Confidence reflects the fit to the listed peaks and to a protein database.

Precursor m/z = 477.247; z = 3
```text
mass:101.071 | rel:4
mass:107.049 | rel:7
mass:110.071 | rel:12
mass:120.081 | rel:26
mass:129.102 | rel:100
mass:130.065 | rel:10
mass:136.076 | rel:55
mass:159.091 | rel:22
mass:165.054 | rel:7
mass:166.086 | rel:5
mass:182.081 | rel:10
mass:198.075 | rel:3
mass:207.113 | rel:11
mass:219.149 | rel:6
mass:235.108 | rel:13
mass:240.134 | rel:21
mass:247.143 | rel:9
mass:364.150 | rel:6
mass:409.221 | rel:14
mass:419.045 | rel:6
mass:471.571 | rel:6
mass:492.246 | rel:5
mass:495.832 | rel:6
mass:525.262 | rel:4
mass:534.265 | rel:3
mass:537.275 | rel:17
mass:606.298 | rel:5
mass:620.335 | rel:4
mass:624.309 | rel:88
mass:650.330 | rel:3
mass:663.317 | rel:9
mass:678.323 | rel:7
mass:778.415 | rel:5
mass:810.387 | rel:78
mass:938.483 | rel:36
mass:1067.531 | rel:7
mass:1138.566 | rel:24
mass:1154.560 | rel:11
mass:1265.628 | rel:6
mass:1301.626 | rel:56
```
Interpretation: KYAEKWSQSRF (prob. 99%)
Calculated mass: 1428.7150 Da; Protein match: F-box DNA helicase 1 (FBH1, Q8NFZ0); Neutral mass: 1428.719 Da; Residues the ladder does not order: S9-R10
Fragment assignments: 166.09 (y1); 409.22 (y3); 537.28 (y4); 624.31 (y5); 810.39 (y6); 938.48 (y7); 1067.53 (y8); 534.27 (y8 2+); 1138.57 (y9); 1301.63 (y10); 492.25 (b4); 620.34 (b5); 606.30 (y5-H2O); 525.26 (y8-H2O 2+); 471.57 (prec-NH3 3+); 207.11 (int YA-CO); 235.11 (int YA); 364.15 (int YAE); 101.07 (immonium Q); 120.08 (immonium F); 136.08 (immonium Y); 159.09 (immonium W)

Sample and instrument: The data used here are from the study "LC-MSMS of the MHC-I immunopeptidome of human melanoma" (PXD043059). The sample derives from Homo sapiens. Experimental condition: extract: MHC class I immunoprecipitated peptides. Data were acquired on peptides that had not been treated with a protease. Analysis was carried out on orbitrap.